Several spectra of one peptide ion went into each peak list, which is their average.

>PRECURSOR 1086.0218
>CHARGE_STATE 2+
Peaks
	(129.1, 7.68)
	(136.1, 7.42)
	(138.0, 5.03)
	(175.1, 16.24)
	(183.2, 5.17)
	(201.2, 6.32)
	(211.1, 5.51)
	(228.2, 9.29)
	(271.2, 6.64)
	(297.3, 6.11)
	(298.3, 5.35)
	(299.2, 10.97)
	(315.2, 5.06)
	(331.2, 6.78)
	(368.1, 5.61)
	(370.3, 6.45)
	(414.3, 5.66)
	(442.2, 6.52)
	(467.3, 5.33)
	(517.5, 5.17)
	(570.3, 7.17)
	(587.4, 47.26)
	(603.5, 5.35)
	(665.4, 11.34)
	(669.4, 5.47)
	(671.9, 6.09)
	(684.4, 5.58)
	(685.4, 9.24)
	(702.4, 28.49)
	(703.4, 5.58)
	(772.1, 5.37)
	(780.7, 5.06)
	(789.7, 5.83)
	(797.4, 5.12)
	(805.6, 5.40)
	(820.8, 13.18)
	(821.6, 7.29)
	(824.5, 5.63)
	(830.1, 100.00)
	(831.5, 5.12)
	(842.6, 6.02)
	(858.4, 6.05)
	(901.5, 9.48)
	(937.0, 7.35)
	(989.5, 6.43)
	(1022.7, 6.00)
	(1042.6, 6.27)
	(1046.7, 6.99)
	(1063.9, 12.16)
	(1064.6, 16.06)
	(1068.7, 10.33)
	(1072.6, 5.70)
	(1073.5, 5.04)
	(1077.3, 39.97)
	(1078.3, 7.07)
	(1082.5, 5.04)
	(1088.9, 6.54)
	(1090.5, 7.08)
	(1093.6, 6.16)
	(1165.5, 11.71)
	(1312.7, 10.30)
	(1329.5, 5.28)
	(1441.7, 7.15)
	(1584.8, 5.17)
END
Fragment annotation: 830.1 (y14 2+), 587.4 (y5), 1077.3 (prec-H2O 2+), 702.4 (y6), 175.1 (y1), 1064.6 (y9-NH3), 820.8 (y14-H2O 2+), 1165.5 (y10-NH3), 665.4 (y11 2+), 299.2 (b4), 1312.7 (y11-NH3), 901.5 (y8-NH3), 228.2 (b3), 685.4 (a8 or y6-NH3), 129.1 (b2), 136.1 (Y immonium), 937.0 (y16 2+), 570.3 (y5-NH3), 1090.5 (b11), 331.2 (y2), 271.2 (a4), 442.2 (y3-NH3), 370.3 (a5), 989.5 (b10), 842.6 (b9), 1072.6 (b11-H2O), 824.5 (b9-H2O), 684.4 (y6-H2O), 703.4 (y6 13C), 211.1 (b3-NH3), 1329.5 (y11), 1584.8 (b15)
Top hit: AGVAVDSIEFTYTDDAGQRR
Match confidence: 99%
Chemical formula: C92H143N27O34 | Monoisotopic mass: 2170.0291 Da | Cleavages seen: 11 of 19 | Order not shown by the fragments: A1-G2, V5-D6, S7-E9, Y12-D14, A16-Q18

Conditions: This sample is of Zea mays origin. Fragmentation method: HCD. Fragment m/z values are accurate only to about 0.5.